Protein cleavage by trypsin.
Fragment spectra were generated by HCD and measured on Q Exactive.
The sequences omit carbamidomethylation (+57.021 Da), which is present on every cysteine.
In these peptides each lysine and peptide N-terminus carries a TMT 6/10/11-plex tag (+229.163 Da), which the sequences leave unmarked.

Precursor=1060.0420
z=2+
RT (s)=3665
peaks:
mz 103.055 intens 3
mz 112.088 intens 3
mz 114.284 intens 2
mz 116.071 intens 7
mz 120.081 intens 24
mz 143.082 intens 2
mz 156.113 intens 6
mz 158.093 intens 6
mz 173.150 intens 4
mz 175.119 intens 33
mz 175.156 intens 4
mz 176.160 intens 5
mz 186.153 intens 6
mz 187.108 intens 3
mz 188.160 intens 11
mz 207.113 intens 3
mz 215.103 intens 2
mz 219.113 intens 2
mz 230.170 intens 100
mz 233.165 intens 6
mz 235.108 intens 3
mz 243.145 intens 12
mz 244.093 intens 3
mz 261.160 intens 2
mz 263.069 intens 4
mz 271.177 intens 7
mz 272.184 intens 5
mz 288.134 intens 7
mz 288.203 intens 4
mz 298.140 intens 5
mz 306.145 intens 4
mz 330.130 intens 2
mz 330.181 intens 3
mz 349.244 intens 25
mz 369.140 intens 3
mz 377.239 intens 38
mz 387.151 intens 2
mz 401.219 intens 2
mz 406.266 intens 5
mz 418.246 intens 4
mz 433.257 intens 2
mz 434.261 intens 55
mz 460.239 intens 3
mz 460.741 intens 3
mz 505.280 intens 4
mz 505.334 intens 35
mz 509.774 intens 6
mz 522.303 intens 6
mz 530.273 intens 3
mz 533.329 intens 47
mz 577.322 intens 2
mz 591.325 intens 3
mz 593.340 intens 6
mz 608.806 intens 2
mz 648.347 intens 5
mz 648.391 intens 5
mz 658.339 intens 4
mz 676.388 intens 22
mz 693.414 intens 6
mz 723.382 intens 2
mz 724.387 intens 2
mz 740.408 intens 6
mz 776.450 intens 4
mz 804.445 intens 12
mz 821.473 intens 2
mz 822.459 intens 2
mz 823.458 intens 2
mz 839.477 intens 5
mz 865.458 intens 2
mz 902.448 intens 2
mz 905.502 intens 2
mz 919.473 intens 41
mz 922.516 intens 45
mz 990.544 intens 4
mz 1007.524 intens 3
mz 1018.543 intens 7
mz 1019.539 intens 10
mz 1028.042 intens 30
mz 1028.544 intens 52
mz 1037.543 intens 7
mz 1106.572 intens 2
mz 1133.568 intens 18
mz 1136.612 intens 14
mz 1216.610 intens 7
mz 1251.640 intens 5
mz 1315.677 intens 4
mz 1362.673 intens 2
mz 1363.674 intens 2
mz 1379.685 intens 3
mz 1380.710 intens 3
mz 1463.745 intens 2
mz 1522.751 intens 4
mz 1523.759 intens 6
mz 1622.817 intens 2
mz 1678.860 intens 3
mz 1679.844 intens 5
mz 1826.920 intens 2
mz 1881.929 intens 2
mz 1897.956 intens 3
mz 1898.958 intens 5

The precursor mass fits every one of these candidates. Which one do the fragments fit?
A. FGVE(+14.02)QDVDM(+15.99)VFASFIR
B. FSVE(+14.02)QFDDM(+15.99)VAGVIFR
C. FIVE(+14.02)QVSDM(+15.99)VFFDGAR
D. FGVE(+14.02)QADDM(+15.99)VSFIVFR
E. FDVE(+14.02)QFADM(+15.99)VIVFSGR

Answer: A
b and y ions matched to peaks: 14 for A, 2 for B, 2 for C, 6 for D and 3 for E.

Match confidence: 90%
Fragment annotation: R-NH3 immonium at 112.088, F immonium at 120.081, y_1-NH3+ at 158.093, y_1+ at 175.119, int. DV-CO at 187.108, int. SF-CO at 207.113, int. DV at 215.103, int. FA at 219.113, intact tag at 230.170, int. FI-CO at 233.165, int. SF at 235.108, int. QD at 244.093, int. FI at 261.160, int. DM(+15.99) at 263.069, y_2-NH3+ at 271.177, int. FAS-H2O at 288.134, y_2+ at 288.203, int. FAS at 306.145, int. DVD at 330.130, a_1+ at 349.244, int. E(+14.02)QD-H2O at 369.140, b_1+ at 377.239, int. E(+14.02)QD at 387.151, a_2+ at 406.266, y_3-NH3+ at 418.246, b_2+ at 434.261, y_4-NH3+ at 505.280, a_3+ at 505.334, y_4+ at 522.303, b_3+ at 533.329, y_5+ at 593.340, a_4+ at 648.391, b_4+ at 676.388, y_6-NH3+ at 723.382, y_6+ at 740.408, a_5+ at 776.450, b_5+ at 804.445, y_7-H2O+ at 821.473, y_7-NH3+ at 822.459, y_7-NH3+ 13C at 823.458, y_7+ at 839.477, b_6-NH3+ at 902.448, b_6+ at 919.473, y_8-CH4SO+ at 922.516, a_7+ at 990.544, b_7+ at 1018.543, precursor-CH4SO++ at 1028.042, precursor-CH4SO++ 13C at 1028.544, y_9-CH4SO+ at 1037.543, b_8+ at 1133.568, y_10-CH4SO+ at 1136.612, b_9-CH4SO+ at 1216.610, y_11-CH4SO+ at 1251.640, b_10-CH4SO+ at 1315.677, y_13-CH4SO+ at 1522.751, y_13-CH4SO+ 13C at 1523.759